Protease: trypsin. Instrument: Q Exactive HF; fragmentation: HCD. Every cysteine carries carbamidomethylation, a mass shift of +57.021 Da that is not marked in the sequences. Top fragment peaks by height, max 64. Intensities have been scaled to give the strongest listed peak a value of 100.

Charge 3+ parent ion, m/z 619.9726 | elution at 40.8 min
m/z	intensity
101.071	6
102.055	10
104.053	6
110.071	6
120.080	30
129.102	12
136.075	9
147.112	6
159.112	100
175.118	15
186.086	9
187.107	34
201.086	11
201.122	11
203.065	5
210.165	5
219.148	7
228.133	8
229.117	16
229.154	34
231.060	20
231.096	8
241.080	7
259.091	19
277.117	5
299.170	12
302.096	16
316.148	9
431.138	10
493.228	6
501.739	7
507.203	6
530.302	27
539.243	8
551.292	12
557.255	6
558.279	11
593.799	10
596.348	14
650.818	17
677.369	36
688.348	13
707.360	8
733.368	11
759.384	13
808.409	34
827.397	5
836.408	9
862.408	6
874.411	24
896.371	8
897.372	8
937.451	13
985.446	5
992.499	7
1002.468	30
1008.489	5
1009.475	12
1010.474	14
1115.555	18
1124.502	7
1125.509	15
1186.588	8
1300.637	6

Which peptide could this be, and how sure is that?
SVEEINALQDAHTQFR
Confidence: 99%

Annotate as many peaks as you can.
a2 at 159.112, b2 at 187.107, y8 at 1002.468, F immonium at 120.080, y7 at 874.411, int EE at 259.091, y9 at 1115.555, y11++ at 650.818, int VE at 229.117, y1 at 175.118, y6 at 759.384, y5 at 688.348, int INA at 299.170, y4 at 551.292, b5 at 558.279, int VE-CO at 201.122, y10++ at 593.799, E immonium at 102.055, b3 at 316.148, int NA at 186.086, y14++ at 836.408, y12++ at 707.360, int EE-CO at 231.096, int IN at 228.133, y10 at 1186.588, int EE-H2O at 241.080, y8++ at 501.739, H immonium at 110.071, y11 at 1300.637, Q immonium at 101.071, y8-NH3++ at 493.228, y14-H2O++ at 827.397, y8-NH3 at 985.446

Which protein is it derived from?
Spectrin alpha chain, non-erythrocytic 1-like (LOC116308157, A0A6P8J9G7, Actinia tenebrosa), residues 2068 to 2083.

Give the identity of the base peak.
The ion at m/z 159.112 is a2, corresponding to the first 2 residues (SV), charge 1+, minus CO.

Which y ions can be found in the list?
y1, y4, y5, y6, y7, y8, y9, y10, y11, y12 and y14.